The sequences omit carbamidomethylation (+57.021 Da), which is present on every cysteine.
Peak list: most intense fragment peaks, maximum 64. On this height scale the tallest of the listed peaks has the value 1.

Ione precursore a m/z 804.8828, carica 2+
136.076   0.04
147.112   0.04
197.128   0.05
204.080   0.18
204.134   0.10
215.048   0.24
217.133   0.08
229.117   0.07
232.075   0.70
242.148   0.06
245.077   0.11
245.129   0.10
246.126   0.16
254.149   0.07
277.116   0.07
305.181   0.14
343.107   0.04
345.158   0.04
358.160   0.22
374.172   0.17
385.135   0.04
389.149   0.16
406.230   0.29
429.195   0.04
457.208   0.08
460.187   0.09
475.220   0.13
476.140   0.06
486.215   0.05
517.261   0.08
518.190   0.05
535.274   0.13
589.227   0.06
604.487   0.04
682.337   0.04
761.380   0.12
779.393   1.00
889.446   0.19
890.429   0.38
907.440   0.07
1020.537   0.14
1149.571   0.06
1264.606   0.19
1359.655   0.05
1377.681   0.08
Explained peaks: 147.112 -> y1 | 204.134 -> y2 | 305.181 -> y3 | 406.230 -> y4 | 535.274 -> y5 | 682.337 -> y6 | 779.393 -> y7 | 907.440 -> y8 | 1020.537 -> y9 | 1149.571 -> y10 | 1264.606 -> y11 | 1377.681 -> y12 | 232.075 -> b2 | 345.158 -> b3 | 460.187 -> b4 | 589.227 -> b5 | 517.261 -> y5-H2O | 761.380 -> y7-H2O | 889.446 -> y8-H2O | 890.429 -> y8-NH3 | 1359.655 -> y12-H2O | 204.080 -> a2 | 217.133 -> int. PF-CO | 229.117 -> int. ID | 242.148 -> int. IQ | 245.077 -> int. DE | 245.129 -> int. PF | 277.116 -> int. FE | 358.160 -> int. IDE | 374.172 -> int. PFE | 389.149 -> int. CID | 475.220 -> int. PFET | 486.215 -> int. DEIQ | 518.190 -> int. CIDE
Assignment: ACIDEIQPFETTGK, probability 99%
Modified residues: only the fixed ones; Formula: C69H109N17O25S; Theoretical neutral mass: 1607.7501 Da; Explained intensity: 86%; Bonds covered: 12 of 13; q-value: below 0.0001; Protein's organism: Saccharomyces cerevisiae; Observed mass: 1607.751 Da; Order taken from the database: A1-C2

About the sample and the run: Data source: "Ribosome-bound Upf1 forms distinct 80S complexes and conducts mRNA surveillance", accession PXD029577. Species of origin: Saccharomyces cerevisiae. Sample details: method: Orbitrap Fusion Lumos, C-terminal FLAG tag dataset. Digestion: trypsin.